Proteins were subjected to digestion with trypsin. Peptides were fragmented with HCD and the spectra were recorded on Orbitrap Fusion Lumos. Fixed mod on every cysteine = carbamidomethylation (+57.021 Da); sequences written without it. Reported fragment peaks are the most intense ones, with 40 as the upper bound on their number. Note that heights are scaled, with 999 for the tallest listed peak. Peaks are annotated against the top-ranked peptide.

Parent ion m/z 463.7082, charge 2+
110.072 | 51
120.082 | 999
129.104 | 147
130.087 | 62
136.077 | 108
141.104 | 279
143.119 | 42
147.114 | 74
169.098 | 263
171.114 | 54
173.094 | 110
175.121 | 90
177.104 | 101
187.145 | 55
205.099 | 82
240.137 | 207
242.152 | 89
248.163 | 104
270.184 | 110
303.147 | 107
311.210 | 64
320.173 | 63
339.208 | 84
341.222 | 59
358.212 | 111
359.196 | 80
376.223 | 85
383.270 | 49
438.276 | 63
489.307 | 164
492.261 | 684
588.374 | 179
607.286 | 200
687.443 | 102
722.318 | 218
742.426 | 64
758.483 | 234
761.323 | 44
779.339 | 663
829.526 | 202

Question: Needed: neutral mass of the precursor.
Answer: Result 925.402 Da; calc: (m/z − 1.00728) × 2.

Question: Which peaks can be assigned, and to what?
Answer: immonium F (120.082); immonium Y (136.077); y2+ (173.094); a2+ (177.104); b2+ (205.099); int(YR) (320.173); y4+ (492.261); y5+ (607.286); y6+ (722.318); y7-H2O+ (761.323); y7+ (779.339)

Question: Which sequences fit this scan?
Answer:
1) FGDDYRPG	high, 99%

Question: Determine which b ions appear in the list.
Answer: b2.

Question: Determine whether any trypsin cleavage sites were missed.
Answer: Missed sites: 0.

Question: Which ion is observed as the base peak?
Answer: m/z 120.082 is assigned as immonium F, that is, the immonium ion of phenylalanine.

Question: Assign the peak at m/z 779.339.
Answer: m/z 779.339, ion y7+, the last 7 residues (GDDYRPG), charge 1+.